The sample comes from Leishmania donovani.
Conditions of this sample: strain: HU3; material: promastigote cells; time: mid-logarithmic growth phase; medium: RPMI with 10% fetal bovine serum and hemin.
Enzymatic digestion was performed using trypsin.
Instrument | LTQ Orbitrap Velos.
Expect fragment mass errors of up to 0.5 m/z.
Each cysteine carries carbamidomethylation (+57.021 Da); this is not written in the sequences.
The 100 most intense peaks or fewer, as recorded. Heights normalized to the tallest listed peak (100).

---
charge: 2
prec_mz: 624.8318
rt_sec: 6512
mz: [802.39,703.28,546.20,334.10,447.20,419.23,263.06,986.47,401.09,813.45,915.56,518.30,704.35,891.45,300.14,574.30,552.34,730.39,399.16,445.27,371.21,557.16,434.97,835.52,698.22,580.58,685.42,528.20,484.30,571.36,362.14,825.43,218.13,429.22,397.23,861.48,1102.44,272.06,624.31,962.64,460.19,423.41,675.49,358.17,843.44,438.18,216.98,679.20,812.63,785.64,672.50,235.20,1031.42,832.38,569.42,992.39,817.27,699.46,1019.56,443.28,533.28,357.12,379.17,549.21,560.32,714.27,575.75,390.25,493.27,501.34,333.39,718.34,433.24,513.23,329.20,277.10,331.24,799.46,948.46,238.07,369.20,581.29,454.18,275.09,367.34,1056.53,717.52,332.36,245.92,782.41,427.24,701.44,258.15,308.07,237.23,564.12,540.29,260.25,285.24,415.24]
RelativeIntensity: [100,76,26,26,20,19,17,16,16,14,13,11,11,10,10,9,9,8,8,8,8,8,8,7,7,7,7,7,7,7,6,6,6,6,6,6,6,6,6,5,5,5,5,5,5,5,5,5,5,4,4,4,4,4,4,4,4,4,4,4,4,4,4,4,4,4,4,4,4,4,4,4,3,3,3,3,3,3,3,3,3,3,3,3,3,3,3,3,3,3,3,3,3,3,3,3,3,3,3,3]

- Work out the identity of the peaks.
  218.13,y2 +AK
331.24,y3 +I
445.27,y4 +N
574.30,y5 +E
703.28,y6 +E
802.39,y7 +V
915.56,y8 +L
986.47,y9 +A
263.06,b2 +FD
334.10,b3 +A
447.20,b4 +L
546.20,b5 +V
1031.42,b9
1102.44,b10 +A
427.24,y4-18
429.22,b4-18
419.23,a4
518.30,a5
704.35,y6 iso1

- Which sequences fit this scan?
  FDALVEENIAK - 0.99

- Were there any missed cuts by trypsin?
  There are none.

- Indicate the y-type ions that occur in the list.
  y2, y3, y4, y5, y6, y7, y8 and y9.

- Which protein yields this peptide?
  Probable 26S proteasome regulatory subunit rpn-6.2 (LDBPK_020340, A0A3S5H4Z8), residues 469 to 479; the same sequence is also encoded elsewhere (other genes: 1).

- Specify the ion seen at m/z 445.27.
  The signal at m/z 445.27 corresponds to y4, namely the last 4 residues (NIAK), charge 1+.